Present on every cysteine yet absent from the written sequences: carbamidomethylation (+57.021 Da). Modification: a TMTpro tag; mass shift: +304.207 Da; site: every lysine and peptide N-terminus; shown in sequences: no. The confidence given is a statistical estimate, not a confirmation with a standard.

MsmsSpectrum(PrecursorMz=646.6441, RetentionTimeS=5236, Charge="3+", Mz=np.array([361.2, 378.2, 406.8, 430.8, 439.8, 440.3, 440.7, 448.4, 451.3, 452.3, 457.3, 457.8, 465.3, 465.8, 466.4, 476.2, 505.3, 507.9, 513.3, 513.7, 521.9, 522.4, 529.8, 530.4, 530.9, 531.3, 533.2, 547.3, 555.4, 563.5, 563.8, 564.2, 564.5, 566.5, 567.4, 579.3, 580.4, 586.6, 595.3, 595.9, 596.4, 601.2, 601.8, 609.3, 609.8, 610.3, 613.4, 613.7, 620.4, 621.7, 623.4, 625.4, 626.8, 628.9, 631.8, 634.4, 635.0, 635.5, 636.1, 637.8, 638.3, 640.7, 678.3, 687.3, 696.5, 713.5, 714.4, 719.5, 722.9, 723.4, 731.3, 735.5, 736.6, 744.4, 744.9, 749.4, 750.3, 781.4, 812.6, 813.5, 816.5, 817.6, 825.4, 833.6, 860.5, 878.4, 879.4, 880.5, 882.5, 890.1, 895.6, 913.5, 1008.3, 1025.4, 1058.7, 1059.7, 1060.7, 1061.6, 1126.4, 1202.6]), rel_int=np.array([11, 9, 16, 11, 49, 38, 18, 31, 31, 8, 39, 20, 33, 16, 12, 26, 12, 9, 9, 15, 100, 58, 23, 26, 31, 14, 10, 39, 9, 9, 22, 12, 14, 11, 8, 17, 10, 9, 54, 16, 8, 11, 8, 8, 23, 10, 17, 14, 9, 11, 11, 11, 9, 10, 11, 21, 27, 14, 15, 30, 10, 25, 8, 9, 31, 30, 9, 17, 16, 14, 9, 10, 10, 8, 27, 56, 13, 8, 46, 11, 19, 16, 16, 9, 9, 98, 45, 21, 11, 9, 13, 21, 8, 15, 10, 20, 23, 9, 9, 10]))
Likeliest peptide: GFGFVTFEN[Deamidated]SADADR [0.95]
Modified residues: deamidation on N9; Molecular formula: C80[13C]7H125N19[15N]2O29; Monoisotopic mass: 1936.9128 Da; Explained intensity: 43%; Backbone bonds with an ion: 11 of 14; Observed mass: 1936.910 Da; Order taken from the database: G1-G3, A13-D14
Matched peaks:
  361.2 y3
  476.2 y4
  547.3 y5
  634.4 y6
  749.4 y7
  878.4 y8
  439.8 y8²⁺
  1025.4 y9
  513.3 y9²⁺
  1126.4 y10
  563.8 y10²⁺
  613.4 y11²⁺
  566.5 b3
  713.5 b4
  812.6 b5
  913.5 b6
  1060.7 b7
  530.9 b7²⁺
  595.3 b8²⁺
  696.5 b10²⁺
  882.5 b14²⁺
  895.6 b6-H2O
  521.9 b7-H2O²⁺
  714.4 b4+i
  750.3 y7+i
  813.5 b5+i
  879.4 y8+i
  1061.6 b7+i

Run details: The sample derives from Homo sapiens. The sample: material: cultured cells; extract: OOPS interface (RNA-bound proteins); mixed conditions: mesothelioma patient-derived cell lines 7T, 8T, 13T and healthy primary control cells. Enzyme used for proteolysis: trypsin. Precursors were fragmented using CID; instrument: Orbitrap Fusion Lumos. Fragment m/z values are accurate only to about 0.5.